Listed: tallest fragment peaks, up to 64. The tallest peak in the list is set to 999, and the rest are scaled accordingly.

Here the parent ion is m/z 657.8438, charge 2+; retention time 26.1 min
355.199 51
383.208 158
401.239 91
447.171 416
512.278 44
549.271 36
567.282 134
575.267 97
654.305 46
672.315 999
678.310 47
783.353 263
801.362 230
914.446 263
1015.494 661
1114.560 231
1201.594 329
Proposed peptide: ISVTLEPKPDES - 99%
Molecular formula: C57H95N13O22
Calculated monoisotopic mass: 1313.6715 Da
Cleavages seen: 8 of 11
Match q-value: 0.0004
Precursor neutral mass: 1313.673 Da
Residues whose order the peaks leave open: P9-S12
Annotated peaks:
y6: 672.315
y9: 1015.494
y4: 447.171
y11: 1201.594
y8: 914.446
y7-18: 783.353
y10: 1114.560
y7: 801.362
y5: 575.267
b4: 401.239
internal EPK: 355.199
y6-18: 654.305
y10-17^2: 549.271

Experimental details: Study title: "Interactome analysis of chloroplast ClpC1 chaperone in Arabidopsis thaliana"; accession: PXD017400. Sample from Arabidopsis thaliana. Recorded for this sample: material: rosette leaf, StrepTactin affinity eluate. The digest was prepared with trypsin. Spectra were acquired on Q Exactive.